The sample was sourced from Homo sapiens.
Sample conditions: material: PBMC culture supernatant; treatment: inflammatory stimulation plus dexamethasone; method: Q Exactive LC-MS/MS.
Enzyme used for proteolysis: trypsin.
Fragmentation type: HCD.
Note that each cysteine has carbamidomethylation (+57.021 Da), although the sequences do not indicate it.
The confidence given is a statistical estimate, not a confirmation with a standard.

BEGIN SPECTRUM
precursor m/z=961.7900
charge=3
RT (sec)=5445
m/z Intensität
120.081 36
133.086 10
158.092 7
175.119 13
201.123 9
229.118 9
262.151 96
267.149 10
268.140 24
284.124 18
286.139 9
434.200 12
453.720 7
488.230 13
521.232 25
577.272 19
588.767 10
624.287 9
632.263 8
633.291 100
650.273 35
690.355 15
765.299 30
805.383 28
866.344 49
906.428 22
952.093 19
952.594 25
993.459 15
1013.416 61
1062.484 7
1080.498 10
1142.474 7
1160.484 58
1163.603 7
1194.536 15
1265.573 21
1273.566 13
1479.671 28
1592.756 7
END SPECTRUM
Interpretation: QRPPDLDTSSNAVDLLFFTDESGDSR isolated at M+1
Assignment confidence: 85%
Next best: something unlisted (15%)
Formula: C122H188N34O47 | Matched intensity: 83% | Backbone bonds with an ion: 10 of 25 | Protein's organism: Homo sapiens | Precursor neutral mass: 2882.348 Da (M+1 peak)
Identified fragments: 175.119 -> y1, 262.151 -> y2, 434.200 -> y4, 521.232 -> y5, 650.273 -> y6, 765.299 -> y7, 866.344 -> y8, 1013.416 -> y9, 1160.484 -> y10, 1273.566 -> y11, 158.092 -> y1-NH3, 632.263 -> y6-H2O, 1142.474 -> y10-H2O, 268.140 -> b2-NH3, 577.272 -> b5-NH3, 690.355 -> b6-NH3, 906.428 -> b8-NH3, 453.720 -> b8-NH3++, 993.459 -> b9-NH3, 1080.498 -> b10-NH3, 1194.536 -> b11-NH3, 1265.573 -> b12-NH3, 633.291 -> b12-NH3++, 1479.671 -> b14-NH3, 1592.756 -> b15-NH3, 201.123 -> internal-DL-CO, 229.118 -> internal-DL, 286.139 -> internal-AVD, 120.081 -> Imm-F